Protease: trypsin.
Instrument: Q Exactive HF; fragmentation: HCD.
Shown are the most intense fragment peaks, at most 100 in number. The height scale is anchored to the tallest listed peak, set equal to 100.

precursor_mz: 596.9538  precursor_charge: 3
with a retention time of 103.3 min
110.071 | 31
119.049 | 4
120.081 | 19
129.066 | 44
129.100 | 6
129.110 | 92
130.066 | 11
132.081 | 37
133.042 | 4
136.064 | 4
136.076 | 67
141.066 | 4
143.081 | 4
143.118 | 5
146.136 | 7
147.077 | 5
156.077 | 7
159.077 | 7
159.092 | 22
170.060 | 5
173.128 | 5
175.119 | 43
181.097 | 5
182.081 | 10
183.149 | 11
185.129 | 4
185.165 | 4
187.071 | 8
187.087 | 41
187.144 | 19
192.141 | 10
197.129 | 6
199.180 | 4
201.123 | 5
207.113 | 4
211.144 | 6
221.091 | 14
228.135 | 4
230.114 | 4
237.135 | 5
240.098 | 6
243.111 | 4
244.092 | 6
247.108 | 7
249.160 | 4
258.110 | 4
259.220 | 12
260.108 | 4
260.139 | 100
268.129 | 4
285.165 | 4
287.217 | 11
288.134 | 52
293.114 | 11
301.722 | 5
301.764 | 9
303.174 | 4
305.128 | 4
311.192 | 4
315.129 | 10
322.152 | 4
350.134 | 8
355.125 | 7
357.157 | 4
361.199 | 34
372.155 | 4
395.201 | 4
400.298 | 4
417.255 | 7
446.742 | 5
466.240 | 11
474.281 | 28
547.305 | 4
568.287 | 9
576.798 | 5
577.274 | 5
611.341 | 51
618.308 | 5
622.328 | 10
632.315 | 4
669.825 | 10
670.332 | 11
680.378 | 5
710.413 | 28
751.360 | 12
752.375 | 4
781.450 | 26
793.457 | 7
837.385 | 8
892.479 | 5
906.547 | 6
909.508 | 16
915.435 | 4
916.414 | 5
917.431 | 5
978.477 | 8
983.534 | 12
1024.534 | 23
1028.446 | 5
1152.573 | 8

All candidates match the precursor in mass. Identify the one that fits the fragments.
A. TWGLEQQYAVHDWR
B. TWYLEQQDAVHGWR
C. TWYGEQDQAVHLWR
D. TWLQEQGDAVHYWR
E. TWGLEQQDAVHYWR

C, namely TWYGEQDQAVHLWR. A count of matched b and y ions gives 4 for A, 5 for B, 13 for C, 4 for D and 4 for E.

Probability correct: 0.99
Annotation: y(1)+ +R = 175.119, y(2)+ +W = 361.199, y(3)+ +L = 474.281, y(4)+ +H = 611.341, y(5)+ +V = 710.413, y(6)+ +A = 781.450, y(7)+ +Q = 909.508, y(8)+ +D = 1024.534, y(9)+ +Q = 1152.573, y(9)++ = 576.798, y(11)++ +GE = 669.825, y(12)++ +Y = 751.360, b(2)+ +TW = 288.134, y(7)-NH3+ = 892.479, y(7)-NH3++ = 446.742, y(9)-NH3++ = 568.287, y(10)-H2O++ = 632.315, a(2)+ = 260.139, int GE-CO = 159.077, int GE = 187.071, int YG = 221.091, int EQ-CO = 230.114, int VH = 237.135, int EQ-H2O = 240.098, int QD = 244.092, int EQ = 258.110, int GEQ = 315.129, int YGE = 350.134, imm(H) = 110.071, imm(Y) = 136.076, imm(W) = 159.092, y(11)++ 13C = 670.332